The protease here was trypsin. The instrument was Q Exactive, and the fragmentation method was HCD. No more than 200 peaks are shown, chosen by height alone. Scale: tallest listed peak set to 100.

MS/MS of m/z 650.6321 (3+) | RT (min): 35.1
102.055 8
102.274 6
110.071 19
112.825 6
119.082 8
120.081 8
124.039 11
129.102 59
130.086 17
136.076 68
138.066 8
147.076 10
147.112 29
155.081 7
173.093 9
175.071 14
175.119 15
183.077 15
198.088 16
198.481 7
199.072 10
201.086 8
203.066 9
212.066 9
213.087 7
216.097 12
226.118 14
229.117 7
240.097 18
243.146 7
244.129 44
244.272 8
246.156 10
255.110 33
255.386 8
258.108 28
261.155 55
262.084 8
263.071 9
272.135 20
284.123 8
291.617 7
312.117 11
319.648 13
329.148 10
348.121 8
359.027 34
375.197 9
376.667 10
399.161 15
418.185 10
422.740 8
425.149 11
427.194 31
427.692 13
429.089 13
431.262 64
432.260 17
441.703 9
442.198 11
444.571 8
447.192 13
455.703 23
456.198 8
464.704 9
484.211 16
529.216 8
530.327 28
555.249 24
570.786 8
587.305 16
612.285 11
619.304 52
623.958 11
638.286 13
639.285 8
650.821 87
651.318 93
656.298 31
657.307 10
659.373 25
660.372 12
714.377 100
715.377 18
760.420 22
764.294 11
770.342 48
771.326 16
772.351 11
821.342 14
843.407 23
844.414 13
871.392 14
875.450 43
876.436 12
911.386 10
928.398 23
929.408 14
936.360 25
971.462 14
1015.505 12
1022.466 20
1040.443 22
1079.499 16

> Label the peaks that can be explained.
147.112 = y1 | 261.155 = y2 | 431.262 = y4 | 530.327 = y5 | 659.373 = y6 | 760.420 = y7 | 875.450 = y8 | 1022.466 = y9 | 1079.499 = y10 | 272.135 = b2 | 484.211 = b4 | 555.249 = b5 | 656.298 = b6 | 770.342 = b7 | 871.392 = b8 | 928.398 = b9 | 464.704 = b9^2 | 129.102 = y1-H2O | 130.086 = y1-NH3 | 243.146 = y2-H2O | 244.129 = y2-NH3 | 1015.505 = y10-CH4SO | 255.110 = b2-NH3 | 638.286 = b6-H2O | 319.648 = b6-H2O^2 | 376.667 = b7-H2O^2 | 427.194 = b8-H2O^2 | 911.386 = b9-NH3 | 455.703 = b9-H2O^2 | 456.198 = b9-NH3^2 | 529.216 = b10-H2O^2 | 155.081 = AT-H2O internal | 173.093 = AT internal | 198.088 = TN-H2O internal | 213.087 = PD internal | 216.097 = TN internal | 229.117 = EV internal | 263.071 = M[Oxidation]D internal | 284.123 = PDA internal | 102.055 = immonium E | 427.692 = b8-H2O^2 13C | 639.285 = b6-H2O 13C | 657.307 = b6 13C | 660.372 = y6 13C | 929.408 = b9 13C

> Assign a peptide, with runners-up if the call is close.
#1 DRPDATNTGM[Oxidation]DTEVGLNK - 99%